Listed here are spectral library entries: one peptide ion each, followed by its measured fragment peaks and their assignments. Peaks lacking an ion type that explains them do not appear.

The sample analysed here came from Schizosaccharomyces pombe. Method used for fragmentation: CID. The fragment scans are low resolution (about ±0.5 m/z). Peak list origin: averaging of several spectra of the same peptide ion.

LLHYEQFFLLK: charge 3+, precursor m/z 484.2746
199.20	76	a2+
260.30	171	y2+
328.90	148	b5++
334.30	149	y5++
364.40	126	b3+
373.30	402	y3+
374.40	78	y3+ 13C
392.90	321	b6++
466.30	671	b7++
520.40	999	y4+
521.40	238	y4+ 13C
527.30	102	b4+
596.40	116	b9++
613.00	336	y9++
656.40	114	b5+
657.60	63	b5+ 13C
667.40	922	y5+
668.50	258	y5+ 13C
669.60	366	y10++
778.50	78	y6-NH3+
784.40	225	b6+
785.50	131	b6+ 13C
795.50	143	y6+
931.60	82	b7+
932.40	59	b7+ 13C
Conf.: secure

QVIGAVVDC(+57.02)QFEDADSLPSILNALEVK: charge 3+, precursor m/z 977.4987
357.20	43	y3-H2O+
375.30	93	y3+
542.40	138	y10++
568.40	54	b6+
667.40	87	b7+
673.40	82	y6+
767.00	71	b14++
782.40	42	b8+
786.40	94	y7+
824.50	65	b15++
858.80	187	b16-H2O++
868.00	147	b16++
915.40	645	b17-H2O++
924.50	195	b17++ or b9-H2O+
942.40	46	b9+
1063.90	90	b20-H2O++
1083.60	999	y10+
1084.70	188	y10+ 13C
1129.50	111	b21++
1132.60	33	y20++
1217.50	39	b11+
1222.10	168	b23++
1269.60	73	b24-H2O++
1278.70	765	b24++
1346.60	44	b12+
1392.70	143	b26++ or y26-H2O++
1532.70	31	b14+
1829.90	53	b17-H2O+
1847.70	269	b17+
1848.80	102	b17+ 13C
Conf.: secure

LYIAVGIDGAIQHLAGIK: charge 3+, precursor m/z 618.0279
249.20	67	a2+
277.20	81	b2+
390.30	23	b3+
504.40	26	y10++
560.40	54	b5+
609.40	38	y12-H2O++
647.10	277	y13++
696.70	166	y14++
731.90	245	y15++
788.70	999	y16++
870.30	36	y17++
Conf.: secure